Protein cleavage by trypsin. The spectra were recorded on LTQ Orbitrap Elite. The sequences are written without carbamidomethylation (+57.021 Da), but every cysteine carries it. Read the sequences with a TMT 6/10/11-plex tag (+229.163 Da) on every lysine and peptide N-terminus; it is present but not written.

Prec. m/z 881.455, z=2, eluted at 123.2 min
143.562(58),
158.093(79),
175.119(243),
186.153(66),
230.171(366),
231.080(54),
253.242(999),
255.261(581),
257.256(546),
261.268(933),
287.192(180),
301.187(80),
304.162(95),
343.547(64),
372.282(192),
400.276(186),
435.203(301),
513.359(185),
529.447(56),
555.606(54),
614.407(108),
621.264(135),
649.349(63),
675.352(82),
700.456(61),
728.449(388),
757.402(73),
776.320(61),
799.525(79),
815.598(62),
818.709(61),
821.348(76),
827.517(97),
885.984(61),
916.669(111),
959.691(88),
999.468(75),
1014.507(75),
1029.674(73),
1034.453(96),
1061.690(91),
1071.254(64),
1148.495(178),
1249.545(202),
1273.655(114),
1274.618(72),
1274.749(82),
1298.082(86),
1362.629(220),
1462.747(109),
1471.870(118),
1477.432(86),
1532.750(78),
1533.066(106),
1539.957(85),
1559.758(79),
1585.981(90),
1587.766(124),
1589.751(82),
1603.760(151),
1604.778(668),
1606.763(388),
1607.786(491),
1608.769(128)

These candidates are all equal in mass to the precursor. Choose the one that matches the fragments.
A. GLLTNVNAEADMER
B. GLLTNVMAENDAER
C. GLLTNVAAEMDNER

A; GLLTNVNAEADMER.

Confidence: secure, 99%
Fragment ions:
- 158.09: y1-NH3
- 175.12: y1
- 230.17: intact tag
- 287.19: b1
- 304.16: y2
- 372.28: a2
- 400.28: b2
- 435.20: y3
- 513.36: b3
- 614.41: b4
- 621.26: y5
- 700.46: a5
- 728.45: b5
- 799.53: a6
- 821.35: y7
- 827.52: b6
- 1034.45: y9
- 1148.50: y10
- 1249.55: y11
- 1362.63: y12